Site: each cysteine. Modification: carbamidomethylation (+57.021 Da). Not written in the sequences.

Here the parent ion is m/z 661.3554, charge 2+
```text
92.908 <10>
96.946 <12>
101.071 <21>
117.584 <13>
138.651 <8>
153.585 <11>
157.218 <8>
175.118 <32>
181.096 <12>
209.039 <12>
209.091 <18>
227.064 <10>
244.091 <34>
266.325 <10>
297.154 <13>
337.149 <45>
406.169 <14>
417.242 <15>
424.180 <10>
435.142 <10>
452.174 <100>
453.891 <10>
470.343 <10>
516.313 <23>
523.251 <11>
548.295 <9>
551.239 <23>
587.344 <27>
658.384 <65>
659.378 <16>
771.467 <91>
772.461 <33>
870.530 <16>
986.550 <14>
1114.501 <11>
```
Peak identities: immonium Q at 101.07; y1 at 175.12; a2 at 181.10; b2 at 209.09; internal QD at 244.09; b3 at 337.15; y3 at 417.24; a4 at 424.18; b4 at 452.17; y4 at 516.31; a5 at 523.25; b5 at 551.24; y5 at 587.34; y6 at 658.38; y7 at 771.47; y8 at 870.53
Call: [Gln->pyro-Glu]-QPQDVLAAVIER
Estimated probability: 99%
PTMs: cyclisation to pyroglutamate on the N-terminus
Chemical formula: C58H96N16O19
Theoretical neutral mass: 1320.7038 Da
Mass error: -5.7 ppm
Intensity explained: 70%
Bond coverage: 9 of 11
Protein's organism: Nitrospira moscoviensis
Measured neutral mass: 1320.696 Da

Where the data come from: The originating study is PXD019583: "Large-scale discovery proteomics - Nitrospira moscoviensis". The analysed material came from Nitrospira moscoviensis. Conditions of this sample: run type: fraction series; strain: M-1; genome: NZ_CP011801.1; material: cells; medium: NOB mineral salts medium with nitrite; setting: membrane bioreactor, steady state; extract: soluble protein fraction, high pH reversed-phase fractionated; fraction: high pH fraction 4. For digestion, trypsin was used. The measurements were made on Q Exactive.